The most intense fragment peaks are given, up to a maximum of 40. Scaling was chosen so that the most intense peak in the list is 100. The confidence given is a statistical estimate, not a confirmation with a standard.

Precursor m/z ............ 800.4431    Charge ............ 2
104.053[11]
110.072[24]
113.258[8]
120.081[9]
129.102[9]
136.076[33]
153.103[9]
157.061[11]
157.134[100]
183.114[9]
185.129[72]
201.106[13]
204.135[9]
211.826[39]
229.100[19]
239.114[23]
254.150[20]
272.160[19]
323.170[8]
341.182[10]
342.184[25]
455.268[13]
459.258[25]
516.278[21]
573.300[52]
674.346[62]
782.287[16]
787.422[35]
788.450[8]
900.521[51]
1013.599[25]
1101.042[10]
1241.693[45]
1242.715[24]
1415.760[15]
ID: ALSSPMLLLTGGPGTGK, very high
Elemental formula: C70H122N18O22S | Calculated mass: 1598.8702 Da | Precursor error: +0.9 ppm | Explained intensity: 70% | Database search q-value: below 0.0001 | Taxon: Bacillus subtilis | Residues whose order the peaks leave open: A1-L2, P5-M6, P13-T15, G16-K17
Fragment matches: 104.053: M immonium, 129.102: y1-H2O, 157.134: a2, 185.129: b2, 201.106: int(PM-CO), 204.135: y2, 229.100: int(PM), 254.150: b3-H2O, 272.160: b3, 341.182: b4-H2O, 342.184: int(PML), 455.268: int(PMLL), 459.258: y5, 516.278: y6, 573.300: y7, 674.346: y8, 900.521: y10, 1013.599: y11, 1241.693: y13, 1415.760: y15

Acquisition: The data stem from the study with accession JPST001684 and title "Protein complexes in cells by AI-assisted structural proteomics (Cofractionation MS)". Source organism: Bacillus subtilis subsp. subtilis str. 168. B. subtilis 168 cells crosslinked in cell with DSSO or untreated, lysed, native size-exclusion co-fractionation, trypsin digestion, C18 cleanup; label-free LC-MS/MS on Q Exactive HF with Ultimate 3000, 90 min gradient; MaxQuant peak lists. Sample conditions: strain: 168. Enzymatic digestion was performed using trypsin.